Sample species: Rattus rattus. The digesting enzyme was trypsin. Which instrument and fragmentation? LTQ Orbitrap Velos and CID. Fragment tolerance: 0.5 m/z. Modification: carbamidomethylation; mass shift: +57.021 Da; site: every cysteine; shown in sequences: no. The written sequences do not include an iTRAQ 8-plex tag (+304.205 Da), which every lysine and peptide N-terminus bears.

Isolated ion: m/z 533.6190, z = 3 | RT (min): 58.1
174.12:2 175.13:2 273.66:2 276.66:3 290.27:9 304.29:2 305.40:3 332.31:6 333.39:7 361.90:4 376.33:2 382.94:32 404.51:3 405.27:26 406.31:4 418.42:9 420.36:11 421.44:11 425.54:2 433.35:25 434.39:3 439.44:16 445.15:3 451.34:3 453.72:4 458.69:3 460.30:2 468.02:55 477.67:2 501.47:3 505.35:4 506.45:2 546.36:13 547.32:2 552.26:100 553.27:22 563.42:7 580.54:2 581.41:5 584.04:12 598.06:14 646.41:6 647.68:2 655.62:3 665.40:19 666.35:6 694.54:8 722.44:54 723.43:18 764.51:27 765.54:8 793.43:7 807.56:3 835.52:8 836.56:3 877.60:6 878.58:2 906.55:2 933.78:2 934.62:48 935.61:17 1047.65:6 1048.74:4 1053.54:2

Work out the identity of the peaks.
[(175.13, "y1+"), (276.66, "y4++"), (290.27, "y2+"), (333.39, "y5++"), (361.90, "y6++"), (382.94, "b3++"), (405.27, "y3+"), (406.31, "y3+ isotope"), (418.42, "y7++"), (433.35, "b1+"), (434.39, "b1+ isotope"), (439.44, "b4++"), (468.02, "b5++"), (546.36, "b2+"), (547.32, "b2+ isotope"), (552.26, "y4+"), (553.27, "y4+ isotope"), (584.04, "y9++"), (598.06, "b7++"), (646.41, "b8-H2O++"), (655.62, "b8++"), (665.40, "y5+"), (666.35, "y5+ isotope"), (722.44, "y6+"), (723.43, "y6+ isotope"), (764.51, "b3+"), (765.54, "b3+ isotope"), (835.52, "y7+"), (836.56, "y7+ isotope"), (877.60, "b4+"), (878.58, "b4+ isotope"), (934.62, "b5+"), (935.61, "b5+ isotope"), (1047.65, "b6+"), (1048.74, "b6+ isotope"), (1053.54, "y8+")]

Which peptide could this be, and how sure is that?
QIW[Dioxidation]LGLFDDR, probable

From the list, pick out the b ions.
b1, b2, b3, b4, b5, b6, b7 and b8.

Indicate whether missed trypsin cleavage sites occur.
Missed cleavages: none.

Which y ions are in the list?
y1, y2, y3, y4, y5, y6, y7, y8 and y9.